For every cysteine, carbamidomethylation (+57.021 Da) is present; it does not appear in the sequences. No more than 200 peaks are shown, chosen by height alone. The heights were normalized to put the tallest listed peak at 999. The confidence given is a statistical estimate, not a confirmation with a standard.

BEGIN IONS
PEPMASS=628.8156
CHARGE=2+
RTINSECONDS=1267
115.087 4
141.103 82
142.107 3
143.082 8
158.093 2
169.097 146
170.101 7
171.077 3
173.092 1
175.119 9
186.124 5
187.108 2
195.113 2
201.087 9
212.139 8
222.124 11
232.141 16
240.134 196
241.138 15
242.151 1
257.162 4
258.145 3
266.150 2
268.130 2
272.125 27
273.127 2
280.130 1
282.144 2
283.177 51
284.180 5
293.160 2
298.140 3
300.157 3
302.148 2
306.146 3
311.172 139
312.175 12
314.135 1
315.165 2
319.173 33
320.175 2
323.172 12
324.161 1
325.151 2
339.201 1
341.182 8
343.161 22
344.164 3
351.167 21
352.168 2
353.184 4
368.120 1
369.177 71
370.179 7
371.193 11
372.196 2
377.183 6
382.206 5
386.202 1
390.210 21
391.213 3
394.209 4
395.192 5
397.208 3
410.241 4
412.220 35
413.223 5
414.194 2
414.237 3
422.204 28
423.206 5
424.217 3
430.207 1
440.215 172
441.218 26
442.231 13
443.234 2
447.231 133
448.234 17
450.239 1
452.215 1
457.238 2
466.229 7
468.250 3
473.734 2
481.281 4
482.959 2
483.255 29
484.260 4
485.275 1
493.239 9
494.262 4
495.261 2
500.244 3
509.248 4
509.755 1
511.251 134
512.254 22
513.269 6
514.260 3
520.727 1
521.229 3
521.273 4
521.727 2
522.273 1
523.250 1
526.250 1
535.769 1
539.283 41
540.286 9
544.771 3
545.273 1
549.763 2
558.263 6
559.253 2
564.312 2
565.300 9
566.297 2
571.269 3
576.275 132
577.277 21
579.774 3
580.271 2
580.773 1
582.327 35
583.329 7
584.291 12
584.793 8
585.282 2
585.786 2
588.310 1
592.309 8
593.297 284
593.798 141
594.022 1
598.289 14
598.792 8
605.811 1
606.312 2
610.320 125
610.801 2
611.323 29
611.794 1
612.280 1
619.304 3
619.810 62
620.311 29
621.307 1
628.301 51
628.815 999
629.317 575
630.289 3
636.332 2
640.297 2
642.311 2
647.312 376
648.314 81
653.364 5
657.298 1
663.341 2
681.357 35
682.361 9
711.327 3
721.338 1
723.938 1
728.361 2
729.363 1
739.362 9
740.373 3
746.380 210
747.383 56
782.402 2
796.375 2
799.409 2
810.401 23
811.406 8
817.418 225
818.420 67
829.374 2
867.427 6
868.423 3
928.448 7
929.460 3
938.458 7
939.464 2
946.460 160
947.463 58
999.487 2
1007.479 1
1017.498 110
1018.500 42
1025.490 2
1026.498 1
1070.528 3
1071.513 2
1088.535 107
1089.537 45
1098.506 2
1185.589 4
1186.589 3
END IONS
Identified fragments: 628.815 p^2, 629.317 p^2 iso1, 647.312 y7, 593.297 y13^2, 817.418 y9, 746.380 y8, 240.134 b3, 440.215 b5, 946.460 y10, 169.097 b2, 593.798 y13^2 iso1, 311.172 b4, 511.251 b6, 447.231 y5, 576.275 y6, 610.320 b7, 1017.498 y11, 1088.535 y12, 141.103 a2, 648.314 y7 iso1, 369.177 PAAE internal, 818.420 y9 iso1, 619.810 p-H2O^2, 947.463 y10 iso1, 747.383 y8 iso1, 283.177 a4, 1089.537 y12 iso1, 1018.500 y11 iso1, 539.283 PAAEAV internal, 582.327 a7, 412.220 a5, 681.357 b8, 319.173 y3, 611.323 b7 iso1, 620.311 p-H2O^2 iso1, 483.255 a6, 422.204 b5-H2O, 272.125 AAE internal, 441.218 b5 iso1, 810.401 b9, 512.254 b6 iso1, 343.161 AAEA internal, 390.210 y4, 577.277 y6 iso1, 448.234 y5 iso1, 232.141 y2, 241.138 b3 iso1, 584.291 y13-H2O^2, 312.175 b4 iso1, 371.193 AEAV internal, 222.124 b3-H2O, 682.361 b8 iso1, 201.087 AE internal, 540.286 PAAEAV internal iso1, 493.239 b6-H2O, 175.119 y1, 212.139 a3, 592.309 b7-H2O, 584.793 y13-H2O^2 iso1, 143.082 AA internal, 811.406 b9 iso1, 170.101 b2 iso1, 370.179 PAAE internal iso1, 928.448 y10-H2O, 938.458 b11, 583.329 a7 iso1, 867.427 b10, 558.263 y6-H2O, 284.180 a4 iso1, 423.206 b5-H2O iso1, 413.223 a5 iso1, 653.364 a8, 484.260 a6 iso1, 115.087 AA-CO internal, 509.248 y11^2, 1185.589 y13, 142.107 a2 iso1, 1070.528 y12-H2O, 300.157 EAV internal, 544.771 y12^2, 344.164 AAEA internal iso1, 1186.589 y13 iso1, 500.244 y11-H2O^2, 868.423 b10 iso1, 391.213 y4 iso1, 1025.490 b12, 320.175 y3 iso1, 273.127 AAE internal iso1, 302.148 y3-NH3, 799.409 y9-H2O, 1071.513 y12-NH3, 939.464 b11 iso1, 999.487 y11-H2O, 782.402 a9, 663.341 b8-H2O, 282.144 EAV-H2O internal, 293.160 b4-H2O, 473.734 y10^2, 372.196 AEAV internal iso1, 158.093 y1-NH3, 559.253 y6-NH3, 242.151 AVA internal, 173.092 AE-CO internal, 535.769 y12-H2O^2, 545.273 y12^2 iso1, 509.755 y11^2 iso1, 324.161 y7^2, 1007.479 b12-H2O, 430.207 y5-NH3, 1026.498 b12 iso1
Sequence: APAAEAVAEGASGR
Assignment confidence: high
Modifications: none; Chemical formula: C51H85N17O20; Mass error: +0.8 ppm; Precursor neutral mass: 1255.617 Da

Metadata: Experimental condition: run type: standard. Fragmented using HCD. Sample: chemically synthesised peptides.